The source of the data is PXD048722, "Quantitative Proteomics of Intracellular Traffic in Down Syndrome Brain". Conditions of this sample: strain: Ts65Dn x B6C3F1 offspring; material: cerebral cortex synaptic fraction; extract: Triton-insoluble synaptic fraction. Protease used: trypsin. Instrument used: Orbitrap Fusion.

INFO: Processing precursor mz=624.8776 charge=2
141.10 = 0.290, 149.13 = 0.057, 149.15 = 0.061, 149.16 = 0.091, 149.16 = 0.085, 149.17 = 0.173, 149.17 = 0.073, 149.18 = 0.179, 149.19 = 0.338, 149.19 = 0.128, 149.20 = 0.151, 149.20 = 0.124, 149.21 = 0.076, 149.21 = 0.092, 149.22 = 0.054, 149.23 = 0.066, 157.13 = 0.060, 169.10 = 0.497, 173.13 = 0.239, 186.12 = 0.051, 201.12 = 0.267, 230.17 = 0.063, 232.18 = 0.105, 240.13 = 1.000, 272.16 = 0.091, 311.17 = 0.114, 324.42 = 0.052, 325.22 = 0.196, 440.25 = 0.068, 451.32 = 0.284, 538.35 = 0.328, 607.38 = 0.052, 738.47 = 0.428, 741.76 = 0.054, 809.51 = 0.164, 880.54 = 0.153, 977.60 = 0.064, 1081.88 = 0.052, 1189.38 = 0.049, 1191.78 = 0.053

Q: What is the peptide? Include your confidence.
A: SLAPAAISSK(tmtpro) (prob. 0.99)

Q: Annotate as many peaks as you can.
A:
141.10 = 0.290 [?], 149.13 = 0.057 [?], 149.15 = 0.061 [?], 149.16 = 0.091 [?], 149.16 = 0.085 [?], 149.17 = 0.173 [?], 149.17 = 0.073 [?], 149.18 = 0.179 [?], 149.19 = 0.338 [?], 149.19 = 0.128 [?], 149.20 = 0.151 [?], 149.20 = 0.124 [?], 149.21 = 0.076 [?], 149.21 = 0.092 [?], 149.22 = 0.054 [?], 149.23 = 0.066 [?], 157.13 = 0.060 [?], 169.10 = 0.497 [?], 173.13 = 0.239 [a2], 186.12 = 0.051 [?], 201.12 = 0.267 [b2], 230.17 = 0.063 [?], 232.18 = 0.105 [?], 240.13 = 1.000 [internal APA], 272.16 = 0.091 [b3], 311.17 = 0.114 [internal APAA], 324.42 = 0.052 [?], 325.22 = 0.196 [?], 440.25 = 0.068 [b5], 451.32 = 0.284 [y1], 538.35 = 0.328 [y2], 607.38 = 0.052 [y3-H2O], 738.47 = 0.428 [y4], 741.76 = 0.054 [?], 809.51 = 0.164 [y5], 880.54 = 0.153 [y6], 977.60 = 0.064 [y7], 1081.88 = 0.052 [?], 1189.38 = 0.049 [?], 1191.78 = 0.053 [?]

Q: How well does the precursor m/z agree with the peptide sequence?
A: Calc. m/z 624.8778, error -0.3 ppm.

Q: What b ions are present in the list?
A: b2, b3 and b5.